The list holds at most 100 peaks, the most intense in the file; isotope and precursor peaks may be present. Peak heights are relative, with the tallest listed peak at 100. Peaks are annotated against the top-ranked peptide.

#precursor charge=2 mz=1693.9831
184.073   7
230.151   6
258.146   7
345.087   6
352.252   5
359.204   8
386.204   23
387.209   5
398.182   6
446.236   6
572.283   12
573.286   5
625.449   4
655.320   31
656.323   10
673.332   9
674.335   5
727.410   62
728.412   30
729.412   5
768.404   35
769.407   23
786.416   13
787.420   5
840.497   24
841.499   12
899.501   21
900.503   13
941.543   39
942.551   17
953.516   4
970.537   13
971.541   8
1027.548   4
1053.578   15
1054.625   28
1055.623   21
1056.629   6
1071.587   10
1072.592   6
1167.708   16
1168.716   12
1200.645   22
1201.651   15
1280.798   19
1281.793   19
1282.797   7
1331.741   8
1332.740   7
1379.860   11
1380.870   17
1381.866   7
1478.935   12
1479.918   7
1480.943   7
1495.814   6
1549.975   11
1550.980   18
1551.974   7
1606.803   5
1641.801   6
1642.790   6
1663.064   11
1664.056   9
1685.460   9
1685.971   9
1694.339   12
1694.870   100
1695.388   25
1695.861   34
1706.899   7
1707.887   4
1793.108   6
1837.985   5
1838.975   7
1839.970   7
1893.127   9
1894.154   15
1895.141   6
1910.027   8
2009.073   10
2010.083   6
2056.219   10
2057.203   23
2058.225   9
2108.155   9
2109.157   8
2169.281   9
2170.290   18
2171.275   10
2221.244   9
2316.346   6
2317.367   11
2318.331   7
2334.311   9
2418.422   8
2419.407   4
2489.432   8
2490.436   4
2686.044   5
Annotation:
359.204: y3
446.236: y4
727.410: y7
840.497: y8
941.543: y9
1054.625: y10
1167.708: y11
1280.798: y12
1379.860: y13
1478.935: y14
1549.975: y15
1663.064: y16
1893.127: y18
2056.219: y19
2169.281: y20
2316.346: y21
258.146: b2
386.204: b3
572.283: b4
673.332: b5
786.416: b6
899.501: b7
970.537: b8
1071.587: b9
1331.741: b11
1837.985: b15
655.320: b5-18
768.404: b6-18
953.516: b8-17
1053.578: b9-18
1200.645: b10-18
1706.899: b14-18
230.151: a2
1685.460: p-17^2
387.209: b3 iso1
573.286: b4 iso1
656.323: b5-18 iso1
674.335: b5 iso1
728.412: y7 iso1
729.412: y7 iso2
769.407: b6-18 iso1
787.420: b6 iso1
841.499: y8 iso1
900.503: b7 iso1
942.551: y9 iso1
971.541: b8 iso1
1055.623: y10 iso1
1056.629: y10 iso2
1072.592: b9 iso1
1168.716: y11 iso1
1201.651: b10-18 iso1
1281.793: y12 iso1
1282.797: y12 iso2
1332.740: b11 iso1
1380.870: y13 iso1
1381.866: y13 iso2
1550.980: y15 iso1
1551.974: y15 iso2
1664.056: y16 iso1
1685.971: p-17^2 iso1
1838.975: b15 iso1
1839.970: b15 iso2
2170.290: y20 iso1
2171.275: y20 iso2
2317.367: y21 iso1
Suggested sequence: (cam)-SLQWTIIATFLYTEIAVVLLLTLPIASPSR
Estimated confidence: 75%
Measured neutral mass: 3385.952 Da

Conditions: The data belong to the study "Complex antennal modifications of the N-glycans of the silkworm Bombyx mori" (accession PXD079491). The sample was obtained from Bombyx mori. The digesting enzyme was trypsin. Precursors were fragmented using HCD; instrument: Q Exactive HF.